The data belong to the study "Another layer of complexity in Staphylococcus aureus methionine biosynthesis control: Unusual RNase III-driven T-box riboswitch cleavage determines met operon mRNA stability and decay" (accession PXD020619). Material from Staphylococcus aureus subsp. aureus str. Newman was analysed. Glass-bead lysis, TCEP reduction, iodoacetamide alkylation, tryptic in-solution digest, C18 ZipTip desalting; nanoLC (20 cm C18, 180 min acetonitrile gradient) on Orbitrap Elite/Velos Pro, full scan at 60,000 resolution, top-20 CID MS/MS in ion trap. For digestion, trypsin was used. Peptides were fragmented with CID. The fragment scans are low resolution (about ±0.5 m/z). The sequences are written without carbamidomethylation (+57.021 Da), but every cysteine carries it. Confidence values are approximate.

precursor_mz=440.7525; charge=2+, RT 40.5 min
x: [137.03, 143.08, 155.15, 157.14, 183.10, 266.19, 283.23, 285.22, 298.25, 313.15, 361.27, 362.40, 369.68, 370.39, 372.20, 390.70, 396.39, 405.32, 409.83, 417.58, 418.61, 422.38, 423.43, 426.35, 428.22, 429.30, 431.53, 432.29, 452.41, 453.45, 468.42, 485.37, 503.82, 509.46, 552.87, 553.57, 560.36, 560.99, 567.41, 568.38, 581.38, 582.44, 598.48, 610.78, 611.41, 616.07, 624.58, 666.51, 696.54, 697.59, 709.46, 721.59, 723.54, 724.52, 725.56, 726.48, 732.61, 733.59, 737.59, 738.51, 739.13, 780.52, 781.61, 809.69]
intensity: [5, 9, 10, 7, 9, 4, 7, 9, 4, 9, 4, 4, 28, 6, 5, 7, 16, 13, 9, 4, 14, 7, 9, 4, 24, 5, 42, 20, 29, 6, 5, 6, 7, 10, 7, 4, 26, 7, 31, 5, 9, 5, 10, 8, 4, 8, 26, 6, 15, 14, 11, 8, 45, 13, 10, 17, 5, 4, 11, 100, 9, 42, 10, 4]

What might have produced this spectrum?
  AANDLLQK(+8) (99%)

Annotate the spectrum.
155.15 → y1+ +K(+8)
283.23 → y2+ +Q
396.39 → y3+ +L
509.46 → y4+ +L
624.58 → y5+ +D
738.51 → y6+ +N
809.69 → y7+ +A
405.32 → y7++
143.08 → b2+ +AA
372.20 → b4+ +ND
485.37 → b5+ +L
598.48 → b6+ +L
726.48 → b7+ +Q
266.19 → y2-NH3+
721.59 → y6-NH3+
581.38 → b6-NH3+
709.46 → b7-NH3+
431.53 → precursor-H2O++